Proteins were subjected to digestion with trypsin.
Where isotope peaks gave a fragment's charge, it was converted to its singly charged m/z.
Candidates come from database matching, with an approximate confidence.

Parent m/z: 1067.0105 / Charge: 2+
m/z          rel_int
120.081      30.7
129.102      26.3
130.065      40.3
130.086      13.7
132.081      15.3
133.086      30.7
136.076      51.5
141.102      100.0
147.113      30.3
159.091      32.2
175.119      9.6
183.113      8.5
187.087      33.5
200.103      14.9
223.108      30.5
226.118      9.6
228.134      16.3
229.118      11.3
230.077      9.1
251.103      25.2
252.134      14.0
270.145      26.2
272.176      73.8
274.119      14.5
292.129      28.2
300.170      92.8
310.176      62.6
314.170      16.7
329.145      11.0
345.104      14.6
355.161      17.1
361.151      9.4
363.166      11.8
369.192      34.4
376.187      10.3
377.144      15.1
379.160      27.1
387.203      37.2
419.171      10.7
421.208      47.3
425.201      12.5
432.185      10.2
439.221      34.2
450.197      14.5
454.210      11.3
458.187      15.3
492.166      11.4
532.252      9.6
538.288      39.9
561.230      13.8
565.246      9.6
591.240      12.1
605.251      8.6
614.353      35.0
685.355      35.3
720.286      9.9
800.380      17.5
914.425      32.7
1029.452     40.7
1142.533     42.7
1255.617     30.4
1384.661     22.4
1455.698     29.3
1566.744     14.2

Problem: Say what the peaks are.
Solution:
m/z 147.113: y1 +K
m/z 310.176: y2 +Y
m/z 439.221: y3 +E
m/z 538.288: y4 +V
m/z 685.355: y5 +F
m/z 800.380: y6 +D
m/z 914.425: y7 +N
m/z 1029.452: y8 +D
m/z 1142.533: y9 +L
m/z 1255.617: y10 +L
m/z 1384.661: y11 +E
m/z 1455.698: y12 +A
m/z 300.170: b2 +LW
m/z 387.203: b3 +S
m/z 129.102: y1-H2O
m/z 130.086: y1-NH3
m/z 421.208: y3-H2O
m/z 1566.744: y13-NH3
m/z 369.192: b3-H2O
m/z 532.252: b4-H2O
m/z 272.176: a2
m/z 200.103: internal QA
m/z 223.108: internal SY-CO
m/z 229.118: internal LD
m/z 230.077: internal DN
m/z 251.103: internal SY
m/z 274.119: internal WS
m/z 292.129: internal YQ
m/z 314.170: internal AEL
m/z 329.145: internal QAE
m/z 345.104: internal DND
m/z 361.151: internal SYQ-H2O
m/z 363.166: internal YQA
m/z 376.187: internal FVE
m/z 377.144: internal NDF
m/z 379.160: internal SYQ
m/z 450.197: internal SYQA
m/z 458.187: internal LDND
m/z 492.166: internal DNDF
m/z 565.246: internal WSYQ
m/z 120.081: imm F
m/z 136.076: imm Y
m/z 159.091: imm W

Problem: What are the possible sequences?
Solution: LWSYQAELLDNDFVEYK
Reliability: 99%
Other contenders: n/a